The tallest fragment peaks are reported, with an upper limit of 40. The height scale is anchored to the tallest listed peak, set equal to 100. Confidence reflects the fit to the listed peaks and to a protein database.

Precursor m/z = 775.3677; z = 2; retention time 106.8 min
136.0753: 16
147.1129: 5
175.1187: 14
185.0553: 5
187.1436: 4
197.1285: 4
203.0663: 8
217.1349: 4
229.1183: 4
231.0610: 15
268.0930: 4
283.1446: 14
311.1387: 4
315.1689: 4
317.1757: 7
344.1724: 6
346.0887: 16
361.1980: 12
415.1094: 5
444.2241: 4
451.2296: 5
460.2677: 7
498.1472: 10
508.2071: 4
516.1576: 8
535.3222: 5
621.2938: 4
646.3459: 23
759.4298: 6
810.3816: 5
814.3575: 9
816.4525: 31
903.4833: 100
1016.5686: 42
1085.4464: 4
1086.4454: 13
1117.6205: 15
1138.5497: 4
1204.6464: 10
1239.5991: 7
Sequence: DDDSTISGIWVWR
Match probability: 99%
Mods: none | Formula: C69H100N18O23 | Calculated monoisotopic mass: 1548.7209 Da | Matched intensity: 69% | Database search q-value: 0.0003 | Measured neutral mass: 1548.721 Da
Ion assignments:
175.1187  y1
203.0663  a2
231.0610  b2
344.1724  y2-NH3
346.0887  b3
361.1980  y2
415.1094  b4-H2O
444.2241  int SGIW
460.2677  y3
516.1576  b5-H2O
646.3459  y4
759.4298  y5
816.4525  y6
903.4833  y7
1016.5686  y8
1117.6205  y9
1204.6464  y10

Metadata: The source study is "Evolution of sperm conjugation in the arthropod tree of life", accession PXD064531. Sample details: organism: Cuerna striata; material: spermatostyles (pooled from several males); extract: SDS-PAGE gel slice, in-gel tryptic digest; fraction: gel slice 2. Digested with trypsin. Recorded on Orbitrap Fusion Lumos.